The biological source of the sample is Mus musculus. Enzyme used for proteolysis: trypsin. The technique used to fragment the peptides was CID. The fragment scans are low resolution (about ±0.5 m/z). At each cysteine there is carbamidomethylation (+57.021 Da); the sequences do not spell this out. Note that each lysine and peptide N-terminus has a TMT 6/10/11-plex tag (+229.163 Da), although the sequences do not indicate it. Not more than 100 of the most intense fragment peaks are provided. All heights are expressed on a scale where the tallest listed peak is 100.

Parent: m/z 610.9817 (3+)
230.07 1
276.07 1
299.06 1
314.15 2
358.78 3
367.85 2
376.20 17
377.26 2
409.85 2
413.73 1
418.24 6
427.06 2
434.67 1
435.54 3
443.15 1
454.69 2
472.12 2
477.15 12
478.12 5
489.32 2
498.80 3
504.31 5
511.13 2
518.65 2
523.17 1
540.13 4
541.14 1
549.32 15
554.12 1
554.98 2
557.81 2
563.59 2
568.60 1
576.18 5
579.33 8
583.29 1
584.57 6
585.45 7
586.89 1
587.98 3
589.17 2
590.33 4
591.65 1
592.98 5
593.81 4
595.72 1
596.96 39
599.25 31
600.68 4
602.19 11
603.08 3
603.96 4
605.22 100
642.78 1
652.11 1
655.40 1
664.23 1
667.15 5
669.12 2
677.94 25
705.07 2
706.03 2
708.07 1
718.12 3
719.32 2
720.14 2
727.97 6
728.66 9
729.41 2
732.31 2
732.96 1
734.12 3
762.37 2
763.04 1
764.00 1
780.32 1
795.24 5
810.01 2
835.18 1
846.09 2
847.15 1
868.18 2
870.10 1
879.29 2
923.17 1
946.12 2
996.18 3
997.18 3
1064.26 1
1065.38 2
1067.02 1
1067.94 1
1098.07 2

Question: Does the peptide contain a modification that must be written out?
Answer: No modification to report.

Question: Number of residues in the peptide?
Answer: 11 residues in total.

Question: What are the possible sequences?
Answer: SCLDYQTQETK
Assignment confidence: 0.98

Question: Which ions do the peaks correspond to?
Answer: y1 376.20 | y5^2+ 418.24 | b3 590.33 | b6^2+ 498.80 | b7^2+ 549.32 | b10^2+ 728.66 | b2 or y2 477.15 | y9^2+ or b9^2+ 677.94 | p-H2O^3+ 605.22 | y1 M+1 377.26

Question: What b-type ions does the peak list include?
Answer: b3, b6, b7 and b10.

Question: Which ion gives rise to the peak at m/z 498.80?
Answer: The ion at m/z 498.80 is b6^2+, corresponding to the first 6 residues (SCLDYQ), charge 2+.

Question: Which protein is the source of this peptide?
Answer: A-kinase anchor protein 10, mitochondrial (Akap10, O88845), residues 109 to 119.

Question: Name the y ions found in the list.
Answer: y1 and y5.